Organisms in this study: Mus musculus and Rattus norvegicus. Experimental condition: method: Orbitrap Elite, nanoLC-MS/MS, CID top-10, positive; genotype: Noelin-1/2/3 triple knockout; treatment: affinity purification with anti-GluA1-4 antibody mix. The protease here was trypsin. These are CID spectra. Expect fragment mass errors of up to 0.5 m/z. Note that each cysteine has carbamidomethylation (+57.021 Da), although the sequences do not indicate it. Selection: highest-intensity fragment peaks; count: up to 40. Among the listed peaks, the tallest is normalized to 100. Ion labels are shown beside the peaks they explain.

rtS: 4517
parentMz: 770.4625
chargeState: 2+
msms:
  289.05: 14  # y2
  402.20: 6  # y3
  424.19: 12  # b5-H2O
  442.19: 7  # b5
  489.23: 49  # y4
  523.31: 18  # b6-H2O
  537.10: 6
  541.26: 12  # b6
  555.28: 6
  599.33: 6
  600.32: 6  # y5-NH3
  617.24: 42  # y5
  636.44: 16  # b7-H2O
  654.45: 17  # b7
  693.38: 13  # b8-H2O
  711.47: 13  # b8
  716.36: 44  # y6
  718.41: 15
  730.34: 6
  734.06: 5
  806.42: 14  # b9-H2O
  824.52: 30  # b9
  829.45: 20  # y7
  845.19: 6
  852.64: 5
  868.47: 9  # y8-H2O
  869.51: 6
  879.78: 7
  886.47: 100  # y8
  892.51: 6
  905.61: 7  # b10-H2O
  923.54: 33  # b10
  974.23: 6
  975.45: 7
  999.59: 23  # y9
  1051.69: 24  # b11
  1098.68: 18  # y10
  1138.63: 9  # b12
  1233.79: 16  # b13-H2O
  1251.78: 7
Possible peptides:
- SLAAVVLGLVQSLNR | 99%
Chemical formula: C68H122N20O20; Precursor error: -2.6 ppm; Matched intensity: 86%; Bonds covered: 9 of 14; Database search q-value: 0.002; Measured neutral mass: 1538.910 Da; Termini: one end was not made by the enzyme; Residues whose order the peaks leave open: S1-V5, N14-R15